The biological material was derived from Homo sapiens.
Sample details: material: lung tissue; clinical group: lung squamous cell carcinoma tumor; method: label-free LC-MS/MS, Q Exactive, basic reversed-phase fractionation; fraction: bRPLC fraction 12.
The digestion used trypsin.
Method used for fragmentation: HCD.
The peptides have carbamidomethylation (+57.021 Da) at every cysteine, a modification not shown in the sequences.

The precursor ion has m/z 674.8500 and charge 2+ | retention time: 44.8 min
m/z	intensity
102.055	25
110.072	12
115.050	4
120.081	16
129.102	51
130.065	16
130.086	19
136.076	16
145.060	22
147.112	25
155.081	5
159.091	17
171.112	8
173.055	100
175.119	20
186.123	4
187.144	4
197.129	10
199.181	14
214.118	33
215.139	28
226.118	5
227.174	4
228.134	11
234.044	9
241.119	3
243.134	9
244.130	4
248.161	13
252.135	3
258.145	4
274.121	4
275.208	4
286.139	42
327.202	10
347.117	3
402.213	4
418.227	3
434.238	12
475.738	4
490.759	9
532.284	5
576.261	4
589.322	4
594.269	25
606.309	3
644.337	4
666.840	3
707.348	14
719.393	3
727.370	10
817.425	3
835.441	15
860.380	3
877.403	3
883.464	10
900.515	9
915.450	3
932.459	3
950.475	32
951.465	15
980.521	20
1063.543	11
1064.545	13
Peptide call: (carb)-ELIDKICWTK
Posterior probability: 99%
Modified residues: carbamylation on the N-terminus | Chemical formula: C60H97N15O18S | Monoisotopic mass: 1347.6857 Da | Explained intensity: 60% | Protein's organism: Homo sapiens | Order not fixed by the main ion series: none
Peaks accounted for:
* 102.055 = Imm-E
* 129.102 = y1-H2O
* 130.086 = y1-NH3
* 145.060 = a1
* 147.112 = y1
* 159.091 = Imm-W
* 173.055 = b1
* 199.181 = int(LI-CO)
* 227.174 = int(LI)
* 244.130 = int(DK)
* 248.161 = y2
* 258.145 = a2
* 274.121 = int(IC)
* 286.139 = b2
* 347.117 = int(CW)
* 402.213 = int(KIC)
* 418.227 = y6²⁺
* 434.238 = y3
* 475.738 = y7²⁺
* 532.284 = y8²⁺
* 576.261 = y4-H2O
* 594.269 = y4
* 707.348 = y5
* 817.425 = y6-H2O
* 835.441 = y6
* 915.450 = b7
* 932.459 = y7-H2O
* 950.475 = y7
* 1063.543 = y8
* 1064.545 = y8 isotope